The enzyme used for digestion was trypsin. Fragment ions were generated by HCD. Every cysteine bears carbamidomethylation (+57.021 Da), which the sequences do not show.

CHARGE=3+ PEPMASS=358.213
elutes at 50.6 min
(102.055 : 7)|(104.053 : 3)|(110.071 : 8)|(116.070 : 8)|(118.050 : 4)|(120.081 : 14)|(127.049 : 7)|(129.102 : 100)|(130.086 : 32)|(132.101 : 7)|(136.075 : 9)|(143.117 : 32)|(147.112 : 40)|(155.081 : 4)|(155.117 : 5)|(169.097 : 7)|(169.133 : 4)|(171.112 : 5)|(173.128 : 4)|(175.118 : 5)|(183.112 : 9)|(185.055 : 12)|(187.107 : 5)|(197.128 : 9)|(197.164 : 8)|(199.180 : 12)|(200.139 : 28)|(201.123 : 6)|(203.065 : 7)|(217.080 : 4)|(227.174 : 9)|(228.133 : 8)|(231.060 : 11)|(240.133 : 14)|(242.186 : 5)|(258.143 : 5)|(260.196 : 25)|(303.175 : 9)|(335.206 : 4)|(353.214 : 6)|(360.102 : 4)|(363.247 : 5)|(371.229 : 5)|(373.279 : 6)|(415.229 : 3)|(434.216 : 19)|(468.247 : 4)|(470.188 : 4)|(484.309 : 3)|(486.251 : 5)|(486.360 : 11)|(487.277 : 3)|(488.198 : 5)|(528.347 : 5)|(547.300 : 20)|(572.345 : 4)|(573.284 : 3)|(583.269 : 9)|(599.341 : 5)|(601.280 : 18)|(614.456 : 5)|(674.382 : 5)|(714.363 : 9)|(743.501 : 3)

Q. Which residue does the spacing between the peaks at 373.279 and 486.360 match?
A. It works out to 113.081, which fits leucine or isoleucine (L/I) (residue mass 113.084).

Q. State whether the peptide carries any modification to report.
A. Negative.

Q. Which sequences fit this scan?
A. VDDEKIILK, 99%

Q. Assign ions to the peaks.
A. 147.112 = y1 +K | 260.196 = y2 +L | 373.279 = y3 +I | 486.360 = y4 +I | 614.456 = y5 +K | 743.501 = y6 +E | 487.277 = y8^2 +DD | 129.102 = y1-H2O | 130.086 = y1-NH3 | 242.186 = y2-H2O | 363.247 = y6-H2O^2 | 187.107 = a2 | 353.214 = int EKI-H2O | 360.102 = int DDE | 371.229 = int EKI | 484.309 = int EKII | 486.251 = int DEKI | 488.198 = int DDEK | 102.055 = imm. E

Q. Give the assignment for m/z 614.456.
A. m/z 614.456: y5, the last 5 residues (KIILK), charge 1+.